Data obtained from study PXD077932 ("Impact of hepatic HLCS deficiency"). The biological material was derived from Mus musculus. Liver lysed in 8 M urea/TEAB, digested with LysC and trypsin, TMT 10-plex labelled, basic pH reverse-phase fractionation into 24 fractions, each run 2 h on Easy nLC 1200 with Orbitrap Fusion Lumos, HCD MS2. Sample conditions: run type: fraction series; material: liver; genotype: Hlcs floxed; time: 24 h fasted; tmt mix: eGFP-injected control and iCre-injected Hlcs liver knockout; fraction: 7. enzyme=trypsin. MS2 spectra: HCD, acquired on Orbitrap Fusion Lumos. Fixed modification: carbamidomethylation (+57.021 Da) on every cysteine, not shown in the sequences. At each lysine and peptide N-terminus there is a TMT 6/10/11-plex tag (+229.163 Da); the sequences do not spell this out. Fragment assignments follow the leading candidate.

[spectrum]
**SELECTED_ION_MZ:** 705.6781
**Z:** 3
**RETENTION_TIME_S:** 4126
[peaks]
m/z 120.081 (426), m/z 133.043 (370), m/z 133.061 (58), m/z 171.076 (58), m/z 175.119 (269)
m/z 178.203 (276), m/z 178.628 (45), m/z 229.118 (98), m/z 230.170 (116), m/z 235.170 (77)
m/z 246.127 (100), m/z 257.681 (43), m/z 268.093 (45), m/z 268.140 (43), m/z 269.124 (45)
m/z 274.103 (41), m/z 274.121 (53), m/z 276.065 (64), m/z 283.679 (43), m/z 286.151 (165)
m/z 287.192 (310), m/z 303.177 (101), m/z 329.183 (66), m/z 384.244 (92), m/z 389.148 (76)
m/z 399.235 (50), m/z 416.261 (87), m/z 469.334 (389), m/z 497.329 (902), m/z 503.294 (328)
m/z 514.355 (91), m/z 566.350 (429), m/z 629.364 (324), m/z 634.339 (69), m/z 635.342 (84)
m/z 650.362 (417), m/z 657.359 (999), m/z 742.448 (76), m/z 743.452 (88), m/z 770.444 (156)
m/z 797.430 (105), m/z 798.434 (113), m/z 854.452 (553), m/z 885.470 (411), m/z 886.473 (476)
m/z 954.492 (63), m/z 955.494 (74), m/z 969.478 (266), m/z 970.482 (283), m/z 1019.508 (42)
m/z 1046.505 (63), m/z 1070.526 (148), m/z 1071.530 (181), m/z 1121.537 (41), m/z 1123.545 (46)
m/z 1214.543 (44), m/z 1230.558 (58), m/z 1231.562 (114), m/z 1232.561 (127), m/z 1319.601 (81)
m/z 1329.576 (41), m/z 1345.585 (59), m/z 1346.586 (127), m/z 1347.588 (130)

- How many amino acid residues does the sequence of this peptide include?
  16 residues long.

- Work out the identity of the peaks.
  120.081,Imm-F
133.043,Imm-C(cam)
175.119,y1
229.118,int ID
230.170,whole tag
246.127,int LC-CO
274.103,int TDG
274.121,int LC
276.065,int DC
286.151,y2-NH3
287.192,b1
303.177,y2
329.183,int SLQ
384.244,b2
389.148,int CID
399.235,y3-NH3
416.261,y3
469.334,a3
497.329,b3
503.294,y4
629.364,a4
650.362,y5
657.359,b4
742.448,a5
770.444,b5
797.430,y6
854.452,y7
885.470,b6
969.478,y8
970.482,y8 isotope
1070.526,y9
1071.530,y9 isotope
1230.558,y10
1345.585,y11

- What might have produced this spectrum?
  GPLCIDCTDGFFSLQR (confidence 99%)

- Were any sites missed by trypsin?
  Zero missed sites.

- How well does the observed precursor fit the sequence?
  The error is -0.1 ppm, given a calculated m/z of 705.6782.

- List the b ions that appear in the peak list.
  b1, b2, b3, b4, b5 and b6.

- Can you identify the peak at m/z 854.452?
  m/z 854.452 is y7: the last 7 residues (GFFSLQR), charge 1+.